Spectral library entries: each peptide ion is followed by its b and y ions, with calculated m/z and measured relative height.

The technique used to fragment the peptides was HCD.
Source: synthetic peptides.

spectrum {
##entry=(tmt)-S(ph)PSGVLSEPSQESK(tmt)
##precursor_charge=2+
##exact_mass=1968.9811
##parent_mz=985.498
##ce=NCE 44
#m/z,intensità,assegnazione
376.2757,0.860,y1
397.1686,0.680,b1
463.3078,1.000,y2
592.3503,0.340,y3
638.2748,0.070,b4
720.4089,0.120,y4
737.3433,0.060,b5
807.4410,0.120,y5
904.4937,0.910,y6
1033.5364,0.060,y7
1120.5684,0.120,y8
1233.6525,0.060,y9
}

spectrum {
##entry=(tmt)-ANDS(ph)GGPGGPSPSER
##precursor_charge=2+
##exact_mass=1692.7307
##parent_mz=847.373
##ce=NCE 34
#m/z,intensità,assegnazione
175.1190,0.710,y1
301.2073,0.360,b1
304.1616,0.070,y2
391.1936,0.060,y3
415.2502,0.180,b2
488.2463,0.330,y4
530.2772,1.000,b3
672.3311,0.240,y6
729.3526,0.230,y7
883.4268,0.310,y9
940.4483,0.130,y10
997.4697,0.480,y11
}

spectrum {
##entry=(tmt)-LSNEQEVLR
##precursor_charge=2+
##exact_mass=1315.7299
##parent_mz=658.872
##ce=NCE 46
#m/z,intensità,assegnazione
175.1190,1.000,y1
288.2030,0.140,y2
343.2543,0.400,b1
387.2714,0.230,y3
430.2863,0.240,b2
544.3292,0.420,b3
644.3726,0.130,y5
673.3718,0.400,b4
801.4304,0.250,b5
887.4581,0.030,y7
930.4730,0.160,b6
974.4902,0.070,y8
1029.5414,0.010,b7
}

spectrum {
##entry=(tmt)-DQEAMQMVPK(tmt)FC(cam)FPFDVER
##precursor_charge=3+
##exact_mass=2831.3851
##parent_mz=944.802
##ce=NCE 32
#m/z,intensità,assegnazione
175.1190,0.280,y1
345.1971,0.190,b1
403.2299,0.370,y3
473.2557,0.080,b2
518.2569,0.040,y4
602.2983,0.130,b3
673.3354,0.330,b4
762.3781,0.130,y6
804.3759,0.190,b5
808.9307,0.230,b10++
835.9318,1.000,y11++
882.4648,0.110,b11++
885.4659,0.100,y12++
909.4465,0.110,y7
932.4345,0.360,b6
950.9862,0.050,y13++
962.4802,0.110,b12++
1015.0155,0.090,y14++
1036.0144,0.150,b13++
1063.4750,0.230,b7
1069.4772,0.070,y8
1080.5358,0.080,y15++
1116.0543,0.080,y16++
1162.5435,0.300,b8
1215.5885,0.230,b16++
1244.6049,0.060,y18++
1329.6439,0.100,b18++
1670.8562,0.090,y11
}

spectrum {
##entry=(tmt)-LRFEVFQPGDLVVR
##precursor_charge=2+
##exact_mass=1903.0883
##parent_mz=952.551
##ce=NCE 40
#m/z,intensità,assegnazione
175.1190,0.750,y1
274.1874,0.110,y2
343.2543,0.180,b1
373.2558,0.070,y3
486.3398,1.000,y4
499.3554,0.100,b2
575.3345,0.400,b7++
623.8609,0.020,b8++
646.4238,0.030,b3
652.3716,0.040,b9++
658.3882,0.020,y6
709.8851,0.980,b10++
755.4410,0.200,y7
766.4271,0.130,b11++
775.4664,0.190,b4
781.4279,0.030,y13++
815.9614,0.040,b12++
865.4955,0.060,b13++
874.5348,0.110,b5
883.4996,0.050,y8
1021.6032,0.230,b6
1030.5680,0.110,y9
1129.6365,0.160,y10
1149.6617,0.300,b7
1258.6790,0.100,y11
1303.7361,0.020,b9
1405.7474,0.150,y12
1418.7629,0.520,b10
1531.8470,0.040,b11
1630.9154,0.020,b12
1729.9839,0.080,b13
}

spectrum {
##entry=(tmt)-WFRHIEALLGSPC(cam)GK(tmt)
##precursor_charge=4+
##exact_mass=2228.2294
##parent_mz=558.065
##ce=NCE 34
#m/z,intensità,assegnazione
297.1676,0.080,y3++
345.6939,1.000,y4++
376.2757,0.080,y1
389.2100,0.030,y5++
390.5521,0.020,b7+++
416.2495,0.010,b1
428.7426,0.010,b4++
433.2972,0.710,y2
485.2846,0.020,b5++
546.3102,0.020,b12+++
549.8060,0.090,b6++
563.3179,0.010,b2
585.3245,0.280,b7++
593.3278,0.450,y3
641.8665,0.460,b8++
690.3806,0.130,y4
698.4086,0.250,b9++
726.9193,0.350,b10++
770.4353,0.240,b11++
}

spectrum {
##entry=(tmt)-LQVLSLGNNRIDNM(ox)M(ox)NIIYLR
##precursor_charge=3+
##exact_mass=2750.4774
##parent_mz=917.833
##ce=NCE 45
#m/z,intensità,assegnazione
175.1190,0.860,y1
288.2030,0.100,y2
343.2543,0.760,b1
451.2664,0.180,y3
471.3128,1.000,b2
564.3504,0.100,y4
570.3813,0.670,b3
662.8986,0.070,b10++
677.4344,0.080,y5
683.4653,0.390,b4
719.4406,0.030,b11++
770.4974,0.370,b5
776.9540,0.220,b12++
791.4774,0.140,y6
833.9755,0.120,b13++
883.5814,0.070,b6
938.5128,0.040,y7
940.6029,0.090,b7
}

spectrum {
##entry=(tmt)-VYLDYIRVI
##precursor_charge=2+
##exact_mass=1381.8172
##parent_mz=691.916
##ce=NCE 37
#m/z,intensità,assegnazione
231.1703,0.108,y2
329.2386,0.514,b1
387.2714,0.054,y3
492.3019,0.216,b2
500.3555,0.054,y4
576.8344,0.487,b7++
605.3860,0.135,b3
626.3686,0.054,b8++
663.4188,0.865,y5
720.4130,1.000,b4
778.4457,0.081,y6
883.4763,0.351,b5
891.5298,0.081,y7
996.5604,0.108,b6
1054.5931,0.297,y8
}

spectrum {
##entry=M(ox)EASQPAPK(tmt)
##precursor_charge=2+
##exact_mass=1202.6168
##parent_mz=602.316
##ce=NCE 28
#m/z,intensità,assegnazione
277.0853,0.190,b2
321.2128,0.030,y4++
348.1224,0.260,b3
385.2421,0.010,y5++
435.1544,0.090,b4
473.3285,0.280,y2
544.3656,0.050,y3
563.2130,0.190,b5
641.4184,1.000,y4
731.3029,0.040,b7
769.4769,0.050,y5
856.5090,0.120,y6
927.5461,0.040,y7
}

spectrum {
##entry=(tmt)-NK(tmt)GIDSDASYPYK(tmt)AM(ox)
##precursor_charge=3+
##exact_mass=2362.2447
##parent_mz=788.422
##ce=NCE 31
#m/z,intensità,assegnazione
166.0532,0.050,y1
237.0903,0.030,y2
344.2131,0.030,b1
351.2392,0.040,b2++
379.7499,0.020,b3++
427.7358,0.360,y5++
436.2919,0.090,b4++
493.8054,0.950,b5++
509.2675,0.080,y6++
537.3214,0.050,b6++
594.3483,0.120,y3
594.8349,1.000,b7++
630.3535,0.380,b8++
673.8694,0.840,b9++
755.4011,0.620,b10++
757.4116,0.180,y4
803.9275,0.030,b11++
854.4644,0.450,y5
986.6035,0.050,b5
1017.5276,0.040,y6
1064.0881,0.020,b13++
1104.5597,0.070,y7
1175.5968,0.050,y8
1188.6625,0.030,b7
1259.6996,0.020,b8
1346.7316,0.040,b9
1377.6558,0.040,y10
1509.7949,0.020,b10
}